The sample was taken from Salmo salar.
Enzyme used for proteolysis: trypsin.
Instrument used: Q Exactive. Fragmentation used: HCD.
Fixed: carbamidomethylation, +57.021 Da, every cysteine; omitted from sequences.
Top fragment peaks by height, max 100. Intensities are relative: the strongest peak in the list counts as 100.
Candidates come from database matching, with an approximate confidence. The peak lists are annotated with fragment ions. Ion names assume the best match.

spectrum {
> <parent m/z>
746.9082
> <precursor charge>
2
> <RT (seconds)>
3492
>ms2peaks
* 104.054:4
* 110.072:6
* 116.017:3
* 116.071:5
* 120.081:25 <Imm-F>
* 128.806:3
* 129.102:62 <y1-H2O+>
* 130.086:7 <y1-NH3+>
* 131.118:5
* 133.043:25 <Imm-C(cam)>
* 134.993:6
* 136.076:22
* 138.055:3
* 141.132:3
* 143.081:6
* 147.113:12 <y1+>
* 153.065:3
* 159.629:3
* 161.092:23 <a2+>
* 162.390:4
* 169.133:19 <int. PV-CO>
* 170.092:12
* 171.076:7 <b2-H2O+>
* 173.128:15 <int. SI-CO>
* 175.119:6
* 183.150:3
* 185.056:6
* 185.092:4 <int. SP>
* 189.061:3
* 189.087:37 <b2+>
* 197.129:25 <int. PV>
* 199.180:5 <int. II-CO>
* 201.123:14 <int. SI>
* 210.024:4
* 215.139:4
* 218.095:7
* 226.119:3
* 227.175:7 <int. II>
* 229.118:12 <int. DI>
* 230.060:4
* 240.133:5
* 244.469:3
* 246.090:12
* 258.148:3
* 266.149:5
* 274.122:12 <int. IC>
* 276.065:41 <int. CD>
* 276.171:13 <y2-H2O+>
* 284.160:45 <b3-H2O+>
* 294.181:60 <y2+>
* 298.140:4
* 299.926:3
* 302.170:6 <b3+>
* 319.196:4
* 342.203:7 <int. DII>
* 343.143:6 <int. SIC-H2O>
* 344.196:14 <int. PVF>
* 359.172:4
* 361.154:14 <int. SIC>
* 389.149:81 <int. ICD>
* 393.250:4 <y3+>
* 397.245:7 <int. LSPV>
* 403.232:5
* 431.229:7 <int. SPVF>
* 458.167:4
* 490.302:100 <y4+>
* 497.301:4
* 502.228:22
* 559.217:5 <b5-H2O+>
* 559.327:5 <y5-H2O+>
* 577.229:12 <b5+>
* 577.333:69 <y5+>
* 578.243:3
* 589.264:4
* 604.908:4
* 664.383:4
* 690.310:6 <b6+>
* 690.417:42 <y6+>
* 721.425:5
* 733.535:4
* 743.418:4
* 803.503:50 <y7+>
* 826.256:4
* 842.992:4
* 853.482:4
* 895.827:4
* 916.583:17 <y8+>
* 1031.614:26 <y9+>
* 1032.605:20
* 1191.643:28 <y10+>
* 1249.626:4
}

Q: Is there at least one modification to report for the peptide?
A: No modification to report.

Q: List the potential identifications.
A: TSICDIILSPVFK
Probability correct: 0.99
Also possible: n/a

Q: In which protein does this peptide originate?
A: LOW QUALITY PROTEIN: intestinal mucin-like protein (LOC106561817, A0ABM3CDH0), residues 272 to 284; number of other genes with the same peptide: 2.

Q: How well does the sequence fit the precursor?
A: Calc. m/z 746.9076, error +0.8 ppm.

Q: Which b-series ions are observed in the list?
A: b2, b3, b5 and b6.

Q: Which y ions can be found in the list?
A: y1, y2, y3, y4, y5, y6, y7, y8, y9 and y10.